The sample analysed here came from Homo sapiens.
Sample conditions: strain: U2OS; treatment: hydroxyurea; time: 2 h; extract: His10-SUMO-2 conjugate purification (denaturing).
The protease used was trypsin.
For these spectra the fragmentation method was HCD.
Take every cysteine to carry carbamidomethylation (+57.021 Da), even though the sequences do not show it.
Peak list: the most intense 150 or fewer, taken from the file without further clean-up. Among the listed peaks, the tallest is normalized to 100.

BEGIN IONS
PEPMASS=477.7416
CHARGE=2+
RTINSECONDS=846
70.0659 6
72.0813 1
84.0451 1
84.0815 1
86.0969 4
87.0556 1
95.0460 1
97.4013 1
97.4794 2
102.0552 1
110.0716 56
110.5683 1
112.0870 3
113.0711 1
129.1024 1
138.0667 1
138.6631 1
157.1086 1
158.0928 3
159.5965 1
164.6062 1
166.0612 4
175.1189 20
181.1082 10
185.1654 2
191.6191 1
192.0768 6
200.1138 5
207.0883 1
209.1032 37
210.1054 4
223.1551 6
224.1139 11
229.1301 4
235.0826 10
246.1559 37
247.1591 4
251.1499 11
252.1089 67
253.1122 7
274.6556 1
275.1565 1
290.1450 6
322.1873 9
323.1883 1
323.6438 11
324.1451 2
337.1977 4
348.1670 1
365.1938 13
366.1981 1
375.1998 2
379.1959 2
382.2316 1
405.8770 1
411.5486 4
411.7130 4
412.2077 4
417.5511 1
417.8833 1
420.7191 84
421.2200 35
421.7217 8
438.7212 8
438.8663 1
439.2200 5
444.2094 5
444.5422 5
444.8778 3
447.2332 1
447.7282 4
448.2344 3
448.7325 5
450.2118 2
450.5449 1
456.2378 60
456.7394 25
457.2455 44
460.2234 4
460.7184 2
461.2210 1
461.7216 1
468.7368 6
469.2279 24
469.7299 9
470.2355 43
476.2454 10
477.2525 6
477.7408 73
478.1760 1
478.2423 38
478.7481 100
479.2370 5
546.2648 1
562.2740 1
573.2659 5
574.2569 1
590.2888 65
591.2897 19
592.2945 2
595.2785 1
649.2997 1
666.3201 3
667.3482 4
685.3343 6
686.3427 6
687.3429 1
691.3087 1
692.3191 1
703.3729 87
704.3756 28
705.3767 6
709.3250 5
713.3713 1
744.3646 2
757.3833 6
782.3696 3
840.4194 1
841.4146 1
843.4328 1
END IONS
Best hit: (carb)-AHLNTEAR - 0.99
Mods: carbamylation on the N-terminus
Precursor mass error: +0.8 ppm
Source protein: Autism susceptibility gene 2 protein (AUTS2, Q8WXX7)
Protein positions: 878-885
Observed mass: 953.469 Da
Peak assignments:
mz,ion
84.0451,immonium E-H2O
86.0969,immonium L/I
87.0556,a1
102.0552,immonium E
110.0716,immonium H
112.0870,immonium R-NH3
157.1086,y1-H2O
158.0928,y1-NH3
175.1189,y1
223.1551,HL-CO internal
224.1139,a2
229.1301,y2-NH3
246.1559,y2
247.1591,y2 iso1
251.1499,HL internal
252.1089,b2
253.1122,b2 iso1
337.1977,a3
365.1938,b3
366.1981,b3 iso1
375.1998,y3
411.7130,y7-H2O++
412.2077,y7-NH3++
420.7191,y7++
421.2200,y7++ iso1
421.7217,y7++ iso2
468.7368,prec-H2O++
469.2279,prec-NH3++
469.7299,prec-NH3++ iso1
477.7408,prec++
478.2423,prec++ iso1
562.2740,b5-H2O
573.2659,y5-NH3
590.2888,y5
591.2897,y5 iso1
592.2945,y5 iso2
691.3087,b6-H2O
703.3729,y6
704.3756,y6 iso1
705.3767,y6 iso2
709.3250,b6